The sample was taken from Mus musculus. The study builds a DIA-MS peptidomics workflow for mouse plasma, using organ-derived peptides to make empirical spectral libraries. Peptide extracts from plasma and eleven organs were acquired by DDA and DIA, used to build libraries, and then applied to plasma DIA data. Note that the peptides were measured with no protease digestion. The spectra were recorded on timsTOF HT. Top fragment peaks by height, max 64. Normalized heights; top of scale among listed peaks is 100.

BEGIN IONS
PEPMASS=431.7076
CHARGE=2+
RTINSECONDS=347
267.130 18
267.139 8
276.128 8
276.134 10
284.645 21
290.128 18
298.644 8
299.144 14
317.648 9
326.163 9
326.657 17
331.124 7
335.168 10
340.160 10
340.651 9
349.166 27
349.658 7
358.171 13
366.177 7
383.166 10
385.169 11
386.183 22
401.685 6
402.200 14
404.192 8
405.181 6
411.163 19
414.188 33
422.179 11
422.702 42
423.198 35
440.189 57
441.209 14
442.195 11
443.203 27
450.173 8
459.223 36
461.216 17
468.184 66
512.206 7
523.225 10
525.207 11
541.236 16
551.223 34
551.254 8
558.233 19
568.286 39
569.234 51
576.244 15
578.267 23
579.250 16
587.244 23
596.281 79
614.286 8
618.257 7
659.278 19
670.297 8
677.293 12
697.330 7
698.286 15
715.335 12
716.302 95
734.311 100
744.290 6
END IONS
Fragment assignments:
267.13 y2 +TF
404.19 y3 +H
461.22 y4 +G
576.24 y5 +D
677.29 y6 +T
734.31 y7 +G
402.20 b4
459.22 b5 +G
596.28 b6 +H
298.64 b6++
697.33 b7 +T
349.17 b7++
386.18 y3-H2O
443.20 y4-H2O
558.23 y5-H2O
659.28 y6-H2O
716.30 y7-H2O
385.17 b4-NH3
441.21 b5-H2O
442.20 b5-NH3
578.27 b6-H2O
579.25 b6-NH3
290.13 b6-NH3++
340.16 b7-H2O++
340.65 b7-NH3++
568.29 a6
422.70 precursor-H2O++
423.20 precursor-NH3++
331.12 GTDG internal
411.16 TDGH internal
Sequence: KGTDGHTF (99%)
Formula: C37H55N11O13; Calculated mass: 861.3981 Da; Matched intensity: 59%; Bonds covered: 7 of 7; Measured neutral mass: 861.401 Da